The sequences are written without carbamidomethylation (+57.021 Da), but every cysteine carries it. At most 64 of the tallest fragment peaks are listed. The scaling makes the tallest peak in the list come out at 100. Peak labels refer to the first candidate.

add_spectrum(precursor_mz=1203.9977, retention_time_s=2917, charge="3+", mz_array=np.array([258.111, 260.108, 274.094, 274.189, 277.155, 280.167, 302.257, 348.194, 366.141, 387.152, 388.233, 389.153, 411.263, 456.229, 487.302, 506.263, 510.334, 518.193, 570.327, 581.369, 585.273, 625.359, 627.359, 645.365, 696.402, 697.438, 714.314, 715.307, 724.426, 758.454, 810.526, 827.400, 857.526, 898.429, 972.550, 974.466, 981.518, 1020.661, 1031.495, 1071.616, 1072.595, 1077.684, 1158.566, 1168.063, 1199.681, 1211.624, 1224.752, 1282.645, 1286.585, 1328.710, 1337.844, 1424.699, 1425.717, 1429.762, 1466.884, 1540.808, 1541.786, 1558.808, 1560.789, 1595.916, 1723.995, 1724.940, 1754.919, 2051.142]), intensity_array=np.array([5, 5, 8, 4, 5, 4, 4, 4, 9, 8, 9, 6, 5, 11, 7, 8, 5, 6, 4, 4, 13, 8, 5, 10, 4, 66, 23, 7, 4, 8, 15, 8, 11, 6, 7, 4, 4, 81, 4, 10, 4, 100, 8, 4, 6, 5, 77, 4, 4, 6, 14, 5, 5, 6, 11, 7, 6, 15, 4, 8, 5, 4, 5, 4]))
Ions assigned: 274.189 y2 +VR; 388.233 y3 +N; 487.302 y4 +V; 697.438 y6 +PI; 810.526 y7 +L; 1020.661 y9 +PI; 1077.684 y10 +G; 1224.752 y11 +F; 1337.844 y12 +I; 1466.884 y13 +E; 1595.916 y14 +E; 1723.995 y15 +Q; 2051.142 y18 +PVM; 277.155 b2 +YI; 348.194 b3 +A; 645.365 b6 +PTV; 758.454 b7 +L; 857.526 b8 +V; 972.550 b9 +D; 1071.616 b10 +V; 1199.681 b11 +Q; 1328.710 b12 +E; 1429.762 b13 +T; 1558.808 b14 +E; 1754.919 b16 +PV; 627.359 b6-H2O; 1540.808 b14-H2O; 1541.786 b14-NH3; 258.111 internal QE; 260.108 internal MQ; 387.152 internal QEE; 389.153 internal MQE; 411.263 internal PTVL; 456.229 internal PVMQ; 510.334 internal PTVLV; 518.193 internal MQEE; 585.273 internal PVMQE; 625.359 internal PTVLVD; 714.314 internal PVMQEE
Leading candidate: YIAPTVLVDVQETEPVMQEEIFGPILPIVNVR as its M+1 isotope, near certain
Elemental formula: C166H266N38O49S
Calculated monoisotopic mass: 3607.9212 Da
Intensity explained: 82%
Backbone bonds with an ion: 24 of 31
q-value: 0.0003

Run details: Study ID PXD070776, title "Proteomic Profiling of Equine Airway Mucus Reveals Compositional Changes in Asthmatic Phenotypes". The sample originates from Equus caballus. The sample: material: airway mucus from bronchoalveolar lavage fluid; extract: Alcian Blue precipitated mucus pellet, FASP tryptic digest. Digestion enzyme: trypsin. Instrument: Q Exactive HF; fragmentation: HCD.